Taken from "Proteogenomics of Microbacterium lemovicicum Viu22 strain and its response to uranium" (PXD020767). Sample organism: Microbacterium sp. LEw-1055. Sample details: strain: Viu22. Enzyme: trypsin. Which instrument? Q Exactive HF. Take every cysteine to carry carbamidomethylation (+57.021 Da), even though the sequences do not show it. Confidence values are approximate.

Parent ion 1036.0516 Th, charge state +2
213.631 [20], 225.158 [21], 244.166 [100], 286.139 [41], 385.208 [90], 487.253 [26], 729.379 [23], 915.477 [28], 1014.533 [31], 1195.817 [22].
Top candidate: VGIDLGTTNSVVSVLEGGEPK
Match probability: 90%
Chemical formula: C89H151N23O33
Precursor error: +2.0 ppm
Bond coverage: 6 of 20
Measured neutral mass: 2070.089 Da
Specificity: one end was not made by the enzyme
Residues the ladder does not order: V1-D4, L5-V11, S13-V14, L15-E16, G17-E19, P20-K21
Peak assignments: 244.166 y(2), 385.208 b(4), 286.139 internal GID, 1014.533 y(10), 915.477 y(9), 487.253 y(5), 729.379 y(7)